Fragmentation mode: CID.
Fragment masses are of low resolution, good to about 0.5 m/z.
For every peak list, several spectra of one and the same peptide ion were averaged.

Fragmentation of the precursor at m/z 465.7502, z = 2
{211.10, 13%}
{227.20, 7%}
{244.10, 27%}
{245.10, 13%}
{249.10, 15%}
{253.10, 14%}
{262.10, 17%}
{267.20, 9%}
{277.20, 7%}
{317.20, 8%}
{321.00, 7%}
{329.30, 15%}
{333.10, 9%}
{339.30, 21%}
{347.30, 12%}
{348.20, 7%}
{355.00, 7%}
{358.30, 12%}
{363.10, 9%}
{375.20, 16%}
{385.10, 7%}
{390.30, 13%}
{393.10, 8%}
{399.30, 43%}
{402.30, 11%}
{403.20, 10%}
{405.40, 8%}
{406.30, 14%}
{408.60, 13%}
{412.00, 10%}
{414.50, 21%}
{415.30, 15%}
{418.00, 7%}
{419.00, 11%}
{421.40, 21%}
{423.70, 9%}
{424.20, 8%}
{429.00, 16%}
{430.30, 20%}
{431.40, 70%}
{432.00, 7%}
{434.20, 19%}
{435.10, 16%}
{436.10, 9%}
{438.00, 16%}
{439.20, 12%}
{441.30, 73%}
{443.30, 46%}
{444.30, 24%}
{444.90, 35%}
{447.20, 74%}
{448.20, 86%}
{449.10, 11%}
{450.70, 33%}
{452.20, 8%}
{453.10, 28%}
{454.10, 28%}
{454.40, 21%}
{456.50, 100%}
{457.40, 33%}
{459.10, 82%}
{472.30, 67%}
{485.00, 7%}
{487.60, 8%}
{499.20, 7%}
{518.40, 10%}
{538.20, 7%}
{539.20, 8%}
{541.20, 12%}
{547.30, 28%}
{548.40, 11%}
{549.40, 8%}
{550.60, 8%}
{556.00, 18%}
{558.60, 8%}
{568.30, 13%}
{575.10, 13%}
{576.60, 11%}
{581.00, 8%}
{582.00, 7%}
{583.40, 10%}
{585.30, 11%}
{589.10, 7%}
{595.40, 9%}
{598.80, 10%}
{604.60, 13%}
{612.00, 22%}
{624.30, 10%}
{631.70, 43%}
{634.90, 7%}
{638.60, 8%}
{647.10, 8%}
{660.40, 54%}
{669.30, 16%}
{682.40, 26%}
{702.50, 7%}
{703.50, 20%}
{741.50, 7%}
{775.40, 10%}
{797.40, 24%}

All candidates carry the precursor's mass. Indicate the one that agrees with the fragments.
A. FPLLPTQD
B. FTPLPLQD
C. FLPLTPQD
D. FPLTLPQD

FTPLPLQD, candidate B.

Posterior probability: 0.99
Fragment matches: [(262.10, "y2"), (375.20, "y3"), (472.30, "y4"), (585.30, "y5"), (682.40, "y6"), (249.10, "b2"), (459.10, "b4"), (669.30, "b6"), (797.40, "b7"), (441.30, "b4-H2O"), (538.20, "b5-H2O"), (456.50, "precursor-H2O(2+)")]